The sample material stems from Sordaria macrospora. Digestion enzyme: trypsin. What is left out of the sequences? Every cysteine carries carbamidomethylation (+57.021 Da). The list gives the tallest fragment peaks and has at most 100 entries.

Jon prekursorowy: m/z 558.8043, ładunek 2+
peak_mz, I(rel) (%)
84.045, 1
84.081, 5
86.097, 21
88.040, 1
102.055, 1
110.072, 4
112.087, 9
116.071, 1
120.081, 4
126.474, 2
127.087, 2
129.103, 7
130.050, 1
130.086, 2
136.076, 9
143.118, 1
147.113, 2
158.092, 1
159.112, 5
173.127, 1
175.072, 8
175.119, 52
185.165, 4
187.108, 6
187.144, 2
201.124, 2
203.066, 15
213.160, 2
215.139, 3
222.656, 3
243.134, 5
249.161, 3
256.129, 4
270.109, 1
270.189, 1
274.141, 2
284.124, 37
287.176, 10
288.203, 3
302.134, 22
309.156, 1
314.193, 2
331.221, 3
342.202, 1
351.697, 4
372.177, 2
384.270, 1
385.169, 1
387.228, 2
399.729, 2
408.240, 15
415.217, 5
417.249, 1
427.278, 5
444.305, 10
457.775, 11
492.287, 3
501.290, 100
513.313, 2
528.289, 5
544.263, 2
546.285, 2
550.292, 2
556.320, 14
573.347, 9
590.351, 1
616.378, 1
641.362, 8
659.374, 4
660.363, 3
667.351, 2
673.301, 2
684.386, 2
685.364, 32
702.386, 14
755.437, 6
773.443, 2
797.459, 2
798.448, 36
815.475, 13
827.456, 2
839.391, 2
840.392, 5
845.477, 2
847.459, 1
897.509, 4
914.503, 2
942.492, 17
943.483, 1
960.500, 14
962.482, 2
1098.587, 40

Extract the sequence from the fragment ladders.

Precursor neutral mass is 1115.594 Da (m/z 558.8043, charge state 2+).

Stepping through the y ions from the C-terminus, beginning from water plus a proton (19.018):
y1 175.119: +156.101 = R
y2 331.221: +156.102 = R
y3 444.305: +113.084 = L/I
y4 573.347: +129.042 = E
y5 702.386: +129.039 = E
y6 815.475: +113.089 = L/I
Last y ion to whole peptide (MH+): 301.13 = a gap, not read here

The b ladder begins at 1.007 (a proton) and is read from the N-terminus:
b2 203.066: +202.059 = a gap (could be A + M, or D + S, in either order)
b3 302.134: +99.068 = V
b4 415.217: +113.083 = L/I
b5 544.263: +129.046 = E
b6 673.301: +129.038 = E
b8 942.492: +269.191 = a gap (could be L/I + R, in either order)
From: last b ion; to: whole peptide (MH+ - H2O); difference: 156.10 = R

These steps get as far as <gap 202.059>VLEELRR, leaving the gaps open. Any L could be I.

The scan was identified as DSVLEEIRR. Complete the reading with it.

The gap of 202.059 is DS, calculated 202.059.
The peptide's calculated mass is 1115.593 Da.

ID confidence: very high
Peak labels: 175.119 [y1], 331.221 [y2], 444.305 [y3], 573.347 [y4], 287.176 [y4^2+], 702.386 [y5], 351.697 [y5^2+], 815.475 [y6], 408.240 [y6^2+], 457.775 [y7^2+], 501.290 [y8^2+], 203.066 [b2], 302.134 [b3], 415.217 [b4], 544.263 [b5], 673.301 [b6], 942.492 [b8], 158.092 [y1-NH3], 314.193 [y2-NH3], 427.278 [y3-NH3], 556.320 [y4-NH3], 684.386 [y5-H2O], 685.364 [y5-NH3], 797.459 [y6-H2O], 798.448 [y6-NH3], 399.729 [y6-NH3^2+], 897.509 [y7-NH3], 492.287 [y8-H2O^2+], 284.124 [b3-H2O], 88.040 [a1], 175.072 [a2], 274.141 [a3], 550.292 [precursor-NH3^2+], 159.112 [internal SV-CO], 185.165 [internal VL-CO], 187.108 [internal SV], 213.160 [internal VL], 215.139 [internal LE-CO], 243.134 [internal LE], 342.202 [internal VLE], 372.177 [internal LEE], 84.045 [imm. E-H2O], 86.097 [imm. L/I], 102.055 [imm. E], 112.087 [imm. R-NH3]